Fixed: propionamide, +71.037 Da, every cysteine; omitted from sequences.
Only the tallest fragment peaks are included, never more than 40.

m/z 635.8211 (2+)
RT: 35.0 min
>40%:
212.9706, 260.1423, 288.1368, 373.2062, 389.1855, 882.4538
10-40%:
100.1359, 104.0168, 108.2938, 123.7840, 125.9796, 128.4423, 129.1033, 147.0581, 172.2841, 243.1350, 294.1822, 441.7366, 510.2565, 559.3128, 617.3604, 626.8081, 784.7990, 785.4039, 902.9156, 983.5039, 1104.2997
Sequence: CLTPPESVPEK
ID confidence: 0.99
Next best: none in contention
Elemental formula: C55H91N13O19S; Theoretical neutral mass: 1269.6275 Da; Backbone bonds with an ion: 5 of 10; Protein: N-acetylgalactosamine-6-sulfatase (GALNS, A0AAA9U1E9); Position in protein: 578-588; Observed mass: 1269.628 Da
Fragment matches:
129.1033,y1-H2O
147.0581,a1
260.1423,a2
288.1368,b2
373.2062,y3
389.1855,b3
441.7366,y8²⁺
510.2565,internal-PPESV
559.3128,y5
626.8081,prec-H2O²⁺
785.4039,y7
882.4538,y8
983.5039,y9

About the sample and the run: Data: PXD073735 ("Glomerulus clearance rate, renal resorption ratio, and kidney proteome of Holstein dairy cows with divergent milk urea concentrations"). Taxonomy: Bos taurus. Conditions of this sample: strain: German Holstein; material: kidney cortex and medulla; medium: total mixed ration, 15% crude protein. Digested with trypsin. Instrument used: Q Exactive HF.